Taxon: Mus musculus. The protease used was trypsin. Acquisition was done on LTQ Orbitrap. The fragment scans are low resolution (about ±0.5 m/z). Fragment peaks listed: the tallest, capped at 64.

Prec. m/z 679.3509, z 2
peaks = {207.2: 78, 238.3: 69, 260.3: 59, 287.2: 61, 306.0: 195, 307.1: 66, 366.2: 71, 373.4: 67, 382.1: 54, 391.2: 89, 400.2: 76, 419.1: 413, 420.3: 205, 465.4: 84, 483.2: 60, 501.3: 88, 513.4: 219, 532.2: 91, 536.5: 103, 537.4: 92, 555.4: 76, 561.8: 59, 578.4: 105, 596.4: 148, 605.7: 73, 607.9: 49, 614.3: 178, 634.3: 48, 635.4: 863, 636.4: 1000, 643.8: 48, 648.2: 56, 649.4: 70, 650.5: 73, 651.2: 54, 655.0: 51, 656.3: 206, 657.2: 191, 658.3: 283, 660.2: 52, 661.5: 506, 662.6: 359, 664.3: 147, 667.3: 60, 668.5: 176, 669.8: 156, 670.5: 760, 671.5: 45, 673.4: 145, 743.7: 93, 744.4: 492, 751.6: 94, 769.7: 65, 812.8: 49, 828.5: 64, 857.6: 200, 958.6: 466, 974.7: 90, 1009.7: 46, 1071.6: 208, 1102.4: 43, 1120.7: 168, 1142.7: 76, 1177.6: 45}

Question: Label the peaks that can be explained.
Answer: 238.3 = y2, 287.2 = b3, 366.2 = y3, 400.2 = b4, 483.2 = b5-H2O, 501.3 = b5, 513.4 = y4, 536.5 = y9++, 596.4 = b6-H2O, 656.3 = y5-NH3, 668.5 = b7-NH3, 670.5 = parent-H2O++, 673.4 = y5, 744.4 = y6, 828.5 = b8-NH3, 857.6 = y7, 958.6 = y8, 1071.6 = y9, 1120.7 = b10, 1142.7 = y10, 1177.6 = b11

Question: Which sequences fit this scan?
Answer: NTALTLAC(cam)FQGR(+6)
Est. probability: 0.99

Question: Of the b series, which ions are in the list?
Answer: b3, b4, b5, b10 and b11.